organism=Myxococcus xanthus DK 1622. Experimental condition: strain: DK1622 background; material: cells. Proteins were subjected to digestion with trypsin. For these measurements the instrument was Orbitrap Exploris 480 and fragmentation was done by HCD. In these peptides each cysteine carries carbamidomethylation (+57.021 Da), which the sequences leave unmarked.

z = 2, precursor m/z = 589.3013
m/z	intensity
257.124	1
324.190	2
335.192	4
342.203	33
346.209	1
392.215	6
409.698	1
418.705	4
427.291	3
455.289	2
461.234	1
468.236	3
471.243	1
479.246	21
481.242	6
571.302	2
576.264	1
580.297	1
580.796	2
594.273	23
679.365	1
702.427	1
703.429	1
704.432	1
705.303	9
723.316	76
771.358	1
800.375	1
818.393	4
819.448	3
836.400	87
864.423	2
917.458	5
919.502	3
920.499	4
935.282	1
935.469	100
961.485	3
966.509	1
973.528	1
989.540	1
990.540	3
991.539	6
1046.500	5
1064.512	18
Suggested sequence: LEVIEDSGSTK (prob. 99%)
Modified residues: none | Explained intensity: 90% | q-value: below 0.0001 | Protein match: Restriction/modification enzyme (MXAN_1808, Q1DBB9) | Protein's organism: Myxococcus xanthus
Annotation:
- y9, 935.469
- y8, 836.400
- y7, 723.316
- b3, 342.203
- y6, 594.273
- y5, 479.246
- y10, 1064.512
- y7-H2O, 705.303
- y4, 392.215
- y10-H2O, 1046.500
- y9-H2O, 917.458
- y8^2, 418.705
- y3, 335.192
- y8-H2O, 818.393
- y9^2, 468.236
- a4, 427.291
- b3-H2O, 324.190
- b4, 455.289
- p-H2O^2 13C, 580.796
- y6-H2O, 576.264
- p-H2O^2, 580.297
- internal EVIE, 471.243
- y5-H2O, 461.234
- y8-H2O^2, 409.698